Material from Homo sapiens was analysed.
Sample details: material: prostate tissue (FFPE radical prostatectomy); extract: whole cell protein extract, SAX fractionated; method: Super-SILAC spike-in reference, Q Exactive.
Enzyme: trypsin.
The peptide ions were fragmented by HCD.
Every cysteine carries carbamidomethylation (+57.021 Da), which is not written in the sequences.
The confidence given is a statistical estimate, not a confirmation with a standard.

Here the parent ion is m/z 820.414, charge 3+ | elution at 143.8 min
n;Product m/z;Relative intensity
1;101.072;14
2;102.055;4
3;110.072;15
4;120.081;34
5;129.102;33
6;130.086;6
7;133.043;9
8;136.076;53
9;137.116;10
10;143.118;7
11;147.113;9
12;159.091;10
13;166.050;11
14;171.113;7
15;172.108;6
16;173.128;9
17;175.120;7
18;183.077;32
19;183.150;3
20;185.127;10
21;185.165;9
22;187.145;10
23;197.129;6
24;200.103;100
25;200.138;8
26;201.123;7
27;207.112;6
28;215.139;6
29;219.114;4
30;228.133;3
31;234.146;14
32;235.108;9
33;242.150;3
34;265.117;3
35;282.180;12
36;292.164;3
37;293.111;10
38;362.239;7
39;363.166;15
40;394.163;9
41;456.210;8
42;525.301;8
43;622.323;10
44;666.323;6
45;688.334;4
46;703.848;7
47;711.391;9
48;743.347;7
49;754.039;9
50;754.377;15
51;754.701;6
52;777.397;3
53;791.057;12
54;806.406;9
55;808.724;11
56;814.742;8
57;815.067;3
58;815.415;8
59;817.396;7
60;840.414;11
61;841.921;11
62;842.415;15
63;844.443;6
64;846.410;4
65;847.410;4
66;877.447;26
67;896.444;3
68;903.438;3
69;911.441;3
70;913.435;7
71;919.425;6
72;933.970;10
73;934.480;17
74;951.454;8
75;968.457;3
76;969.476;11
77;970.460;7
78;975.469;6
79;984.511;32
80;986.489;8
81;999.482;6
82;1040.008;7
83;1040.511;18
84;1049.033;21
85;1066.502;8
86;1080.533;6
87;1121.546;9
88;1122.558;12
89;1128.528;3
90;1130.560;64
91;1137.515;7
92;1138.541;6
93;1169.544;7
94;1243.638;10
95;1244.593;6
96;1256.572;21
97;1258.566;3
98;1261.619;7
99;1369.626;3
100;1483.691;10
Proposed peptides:
* AQYETIAAKNISEAEEWYKSK 99%
PTMs: none | Molecular formula: C110H167N27O37 | Theoretical neutral mass: 2458.2016 Da | Matched intensity: 67% | Taxon: Homo sapiens | Order not fixed by the main ion series: A1-Q2, N10-I11
Annotation: 200.10 (b2), 1130.56 (y19^2+), 136.08 (immonium Y), 129.10 (y1-H2O), 183.08 (b2-NH3), 984.51 (y17^2+), 877.45 (y15^2+), 1256.57 (y10), 1049.03 (y18^2+), 1040.51 (y8), 934.48 (y16^2+ M+1), 363.17 (b3), 754.38 (y19^3+ M+1), 842.42 (y14^2+ M+1), 101.07 (immonium Q), 234.15 (y2), 840.41 (y6), 841.92 (y14^2+), 969.48 (y7), 1483.69 (y12), 185.13 (int(IA)), 187.15 (int(TI-CO)), 933.97 (y16^2+), 159.09 (immonium W), 293.11 (int(YE)), 711.39 (y5), 1121.55 (y19-H2O^2+), 147.11 (y1), 754.04 (y19^3+), 173.13 (int(IS-CO)), 394.16 (int(YET)), 806.41 (y13^2+), 200.14 (int(AK)), 525.30 (y4), 814.74 (p-NH3^3+), 951.45 (y7-H2O), 362.24 (y3), 1040.01 (y18-H2O^2+), 1169.54 (y9), 201.12 (int(IS)), 130.09 (y1-NH3), 197.13 (int(TI-H2O)), 215.14 (int(TI)), 172.11 (a2), 102.06 (immonium E), 688.33 (b6-H2O), 292.16 (int(YK)), 228.13 (int(NI)), 265.12 (int(YE-CO))